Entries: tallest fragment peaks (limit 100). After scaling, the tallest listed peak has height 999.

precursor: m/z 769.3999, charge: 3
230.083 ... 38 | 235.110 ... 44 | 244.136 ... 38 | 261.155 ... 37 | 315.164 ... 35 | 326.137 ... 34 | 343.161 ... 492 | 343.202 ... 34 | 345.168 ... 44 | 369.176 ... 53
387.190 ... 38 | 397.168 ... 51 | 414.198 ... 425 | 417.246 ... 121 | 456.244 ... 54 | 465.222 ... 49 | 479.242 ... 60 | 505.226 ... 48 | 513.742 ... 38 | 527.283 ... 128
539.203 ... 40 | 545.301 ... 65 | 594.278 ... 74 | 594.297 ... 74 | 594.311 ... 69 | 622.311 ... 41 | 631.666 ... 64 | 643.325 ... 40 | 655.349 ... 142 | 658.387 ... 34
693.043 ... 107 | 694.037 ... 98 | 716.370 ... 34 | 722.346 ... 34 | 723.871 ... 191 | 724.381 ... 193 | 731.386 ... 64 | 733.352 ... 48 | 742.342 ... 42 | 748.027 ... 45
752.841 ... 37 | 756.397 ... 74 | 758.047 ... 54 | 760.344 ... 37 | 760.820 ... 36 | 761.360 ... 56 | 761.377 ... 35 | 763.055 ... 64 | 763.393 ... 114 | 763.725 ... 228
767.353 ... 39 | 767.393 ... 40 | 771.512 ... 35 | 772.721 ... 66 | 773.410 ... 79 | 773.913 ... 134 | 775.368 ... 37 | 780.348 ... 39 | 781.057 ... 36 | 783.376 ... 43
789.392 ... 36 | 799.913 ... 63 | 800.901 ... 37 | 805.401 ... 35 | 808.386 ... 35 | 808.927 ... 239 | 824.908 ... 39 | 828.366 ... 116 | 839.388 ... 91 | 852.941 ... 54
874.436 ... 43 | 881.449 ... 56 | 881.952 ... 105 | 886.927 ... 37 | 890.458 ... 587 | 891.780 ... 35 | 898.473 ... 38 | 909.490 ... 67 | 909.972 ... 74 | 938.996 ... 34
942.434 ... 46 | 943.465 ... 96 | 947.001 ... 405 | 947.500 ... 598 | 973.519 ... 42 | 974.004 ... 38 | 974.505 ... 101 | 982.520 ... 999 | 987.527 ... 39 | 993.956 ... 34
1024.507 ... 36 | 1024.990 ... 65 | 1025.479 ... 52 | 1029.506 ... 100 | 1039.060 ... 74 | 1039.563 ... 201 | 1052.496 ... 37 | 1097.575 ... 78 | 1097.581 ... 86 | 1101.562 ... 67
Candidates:
1. NDIAIYAVHTALDNHLQGVNK: almost certain
PTMs: none
Chemical formula: C101H160N30O32
Theoretical neutral mass: 2305.1815 Da
Error: -1.6 ppm
Matched intensity: 61%
Bonds covered: 15 of 20
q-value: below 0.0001
Residues whose order the peaks leave open: T10-L12, N14-H15, G18-V19, N20-K21
Peak annotations: 261.155 = y2 | 417.246 = y4 | 545.301 = y5 | 658.387 = y6 | 909.490 = y8 | 1024.507 = y9 | 655.349 = y12^2+ | 723.871 = y13^2+ | 773.410 = y14^2+ | 808.927 = y15^2+ | 890.458 = y16^2+ | 947.001 = y17^2+ | 982.520 = y18^2+ | 1039.060 = y19^2+ | 693.043 = y19^3+ | 731.386 = y20^3+ | 343.161 = b3 | 414.198 = b4 | 527.283 = b5 | 761.377 = b7 | 824.908 = b15^2+ | 881.449 = b16^2+ | 343.202 = y3-NH3 | 799.913 = y15-H2O^2+ | 881.952 = y16-NH3^2+ | 973.519 = y18-H2O^2+ | 326.137 = b3-NH3 | 397.168 = b4-NH3 | 315.164 = a3 | 763.393 = parent-H2O^3+ | 763.725 = parent-NH3^3+ | 773.913 = y14^2+ isotope | 947.500 = y17^2+ isotope

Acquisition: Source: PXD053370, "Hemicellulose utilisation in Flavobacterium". The material is from Flavobacterium sp. F52. Cultures harvested at mid-late growth, lysed by boiling in LDS buffer, single SDS-PAGE gel band excised, reduced/alkylated, trypsin digested; nanoLC-ESI-MS/MS on Orbitrap Fusion, 60 min gradient, 25 cm column; MaxQuant LFQ. Experimental condition: strain: DSM2064 (UW101); material: whole cells; medium: minimal A medium with xyloglucan. Enzymatic digestion was performed using trypsin. The measurements were made on Orbitrap Fusion.